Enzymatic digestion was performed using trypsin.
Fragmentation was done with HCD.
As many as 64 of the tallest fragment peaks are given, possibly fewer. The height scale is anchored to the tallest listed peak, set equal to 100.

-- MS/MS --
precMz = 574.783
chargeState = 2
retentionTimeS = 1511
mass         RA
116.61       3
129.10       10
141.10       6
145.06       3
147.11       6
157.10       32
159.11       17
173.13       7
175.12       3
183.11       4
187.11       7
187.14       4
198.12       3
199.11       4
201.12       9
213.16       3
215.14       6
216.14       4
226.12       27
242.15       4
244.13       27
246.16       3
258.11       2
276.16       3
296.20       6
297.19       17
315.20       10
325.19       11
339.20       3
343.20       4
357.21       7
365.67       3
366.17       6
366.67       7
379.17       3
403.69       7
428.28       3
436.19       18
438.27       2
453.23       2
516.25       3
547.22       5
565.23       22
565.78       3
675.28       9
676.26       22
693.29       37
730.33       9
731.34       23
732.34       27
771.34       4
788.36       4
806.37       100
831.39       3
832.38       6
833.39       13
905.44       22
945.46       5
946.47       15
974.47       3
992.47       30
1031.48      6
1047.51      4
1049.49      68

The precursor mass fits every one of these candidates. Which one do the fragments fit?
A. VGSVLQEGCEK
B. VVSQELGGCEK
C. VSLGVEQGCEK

Option A, VGSVLQEGCEK.

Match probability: 99%
Annotated peaks: 806.37: y_7, 1049.49: y_10, 693.29: y_6, 157.10: b_2, 992.47: y_9, 226.12: b_3-H2O, 244.13: b_3, 676.26: y_6-NH3, 905.44: y_8, 565.23: y_5, 436.19: y_4, 159.11: int SV-CO, 325.19: b_4-H2O, 129.10: a_2, 315.20: a_4, 675.28: y_6-H2O, 403.69: y_7^2, 357.21: int GSVL, 187.11: int SV, 1031.48: y_10-H2O, 147.11: y_1, 547.22: y_5-H2O, 242.15: int LQ, 788.36: y_7-H2O, 343.20: b_4, 216.14: a_3, 213.16: int VL, 516.25: y_10-H2O^2, 276.16: y_2, 565.78: precursor-H2O^2, 379.17: y_3, 974.47: y_9-H2O, 145.06: int GS, 438.27: b_5-H2O, 453.23: y_8^2, 258.11: int QE